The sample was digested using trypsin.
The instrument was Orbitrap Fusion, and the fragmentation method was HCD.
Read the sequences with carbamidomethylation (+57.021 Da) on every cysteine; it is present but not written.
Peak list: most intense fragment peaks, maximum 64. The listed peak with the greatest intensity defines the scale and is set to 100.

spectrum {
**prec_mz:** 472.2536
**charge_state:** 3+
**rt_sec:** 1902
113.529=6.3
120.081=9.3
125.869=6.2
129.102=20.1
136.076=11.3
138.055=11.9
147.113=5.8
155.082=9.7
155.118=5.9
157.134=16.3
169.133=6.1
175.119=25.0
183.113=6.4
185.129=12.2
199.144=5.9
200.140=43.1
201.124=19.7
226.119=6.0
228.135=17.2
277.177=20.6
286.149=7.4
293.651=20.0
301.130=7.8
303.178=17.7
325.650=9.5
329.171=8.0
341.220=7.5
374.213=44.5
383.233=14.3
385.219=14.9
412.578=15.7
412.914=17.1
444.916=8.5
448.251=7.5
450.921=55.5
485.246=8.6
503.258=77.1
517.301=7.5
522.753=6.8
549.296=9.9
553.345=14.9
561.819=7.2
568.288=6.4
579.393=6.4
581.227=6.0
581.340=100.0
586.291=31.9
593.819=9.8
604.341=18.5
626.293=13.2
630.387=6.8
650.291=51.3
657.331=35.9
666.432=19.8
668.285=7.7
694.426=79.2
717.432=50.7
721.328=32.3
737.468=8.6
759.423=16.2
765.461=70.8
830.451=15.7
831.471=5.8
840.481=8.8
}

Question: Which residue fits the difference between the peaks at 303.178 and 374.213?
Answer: Here the gap is 71.035, a match for alanine (A) with its residue mass of 71.037.

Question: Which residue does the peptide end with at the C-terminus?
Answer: Arginine, symbol R.

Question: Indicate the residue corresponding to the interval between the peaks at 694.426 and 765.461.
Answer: Here the gap is 71.035, a match for alanine (A) with its residue mass of 71.037.

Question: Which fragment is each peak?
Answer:
157.134 → int(LA-CO)
175.119 → y1
185.129 → int(LA)
201.124 → a2
286.149 → y2-NH3
293.651 → y5-CH4SO^2
303.178 → y2
325.650 → y5^2
374.213 → y3
383.233 → b7^2
385.219 → b3
450.921 → precursor-CH4SO^3
485.246 → y4-H2O
503.258 → y4
553.345 → a5
561.819 → y10-CH4SO^2
581.340 → b5
586.291 → y5-CH4SO
593.819 → y10^2
650.291 → y5
657.331 → y6-CH4SO
666.432 → a6
694.426 → b6
721.328 → y6
737.468 → a7
765.461 → b7

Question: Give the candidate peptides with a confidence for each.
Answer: DLRPVLAM(ox)EAQR (confident, 99%)

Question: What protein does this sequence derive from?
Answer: Integrin subunit alpha D (Itgam, A0A0G2K4L8), residues 748 to 759.

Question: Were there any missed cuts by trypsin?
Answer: Zero.

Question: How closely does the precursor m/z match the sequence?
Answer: Computed m/z 472.2539, giving -0.6 ppm error.